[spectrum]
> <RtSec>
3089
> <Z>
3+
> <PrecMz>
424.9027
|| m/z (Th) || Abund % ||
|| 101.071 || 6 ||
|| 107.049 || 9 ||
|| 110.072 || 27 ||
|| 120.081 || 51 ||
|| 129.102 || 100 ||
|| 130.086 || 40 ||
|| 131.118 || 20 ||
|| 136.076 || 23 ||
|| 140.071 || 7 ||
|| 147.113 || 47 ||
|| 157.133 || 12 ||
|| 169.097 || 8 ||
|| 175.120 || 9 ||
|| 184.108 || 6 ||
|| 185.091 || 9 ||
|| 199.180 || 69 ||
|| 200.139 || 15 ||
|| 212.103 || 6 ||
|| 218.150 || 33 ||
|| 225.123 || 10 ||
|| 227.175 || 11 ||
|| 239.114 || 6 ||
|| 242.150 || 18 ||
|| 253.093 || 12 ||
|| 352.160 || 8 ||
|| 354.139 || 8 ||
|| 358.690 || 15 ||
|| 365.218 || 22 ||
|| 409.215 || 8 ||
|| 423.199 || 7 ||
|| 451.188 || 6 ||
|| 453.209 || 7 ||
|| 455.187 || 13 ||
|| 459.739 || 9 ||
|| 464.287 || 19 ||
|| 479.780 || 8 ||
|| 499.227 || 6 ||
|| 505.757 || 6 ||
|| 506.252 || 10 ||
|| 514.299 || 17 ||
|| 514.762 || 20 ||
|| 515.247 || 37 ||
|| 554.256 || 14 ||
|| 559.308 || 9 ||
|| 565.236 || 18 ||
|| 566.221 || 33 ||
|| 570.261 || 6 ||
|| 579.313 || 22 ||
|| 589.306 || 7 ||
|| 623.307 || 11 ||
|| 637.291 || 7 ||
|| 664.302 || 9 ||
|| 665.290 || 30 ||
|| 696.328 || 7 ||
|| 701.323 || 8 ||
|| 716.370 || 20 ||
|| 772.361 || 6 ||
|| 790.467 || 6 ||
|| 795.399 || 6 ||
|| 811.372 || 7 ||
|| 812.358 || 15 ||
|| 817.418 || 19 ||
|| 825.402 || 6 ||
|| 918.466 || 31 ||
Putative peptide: ILQTTHDVFAK
Match confidence: 99%
Alternatives: none
Chemical formula: C58H93N15O17 | Calculated monoisotopic mass: 1271.6874 Da | Intensity explained: 61% | Bonds covered: 9 of 10 | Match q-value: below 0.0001 | From protein: Aspartate-semialdehyde dehydrogenase (asd, A0AAI8QGU1) | Location: 55-65 | Order not fixed by the main ion series: none
Identified fragments: [(101.071, "Q immonium"), (110.072, "H immonium"), (120.081, "F immonium"), (129.102, "y1-H2O"), (130.086, "y1-NH3"), (147.113, "y1"), (199.180, "a2"), (200.139, "y2-H2O"), (218.150, "y2"), (227.175, "b2"), (239.114, "internal-TH"), (242.150, "internal-LQ"), (253.093, "internal-HD"), (352.160, "internal-HDV"), (354.139, "internal-THD"), (358.690, "y6 2+"), (365.218, "y3"), (409.215, "y7 2+"), (453.209, "internal-THDV"), (455.187, "internal-TTHD"), (459.739, "y8 2+"), (464.287, "y4"), (499.227, "internal-HDVF"), (514.762, "y9-H2O 2+"), (579.313, "y5"), (716.370, "y6"), (817.418, "y7"), (918.466, "y8")]

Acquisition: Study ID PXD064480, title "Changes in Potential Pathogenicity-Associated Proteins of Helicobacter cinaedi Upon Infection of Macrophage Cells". The sample originates from Helicobacter cinaedi CCUG 18818 = ATCC BAA-847. Conditions of this sample: strain: ATCC BAA-847. enzyme=trypsin. Spectra from Q Exactive HF.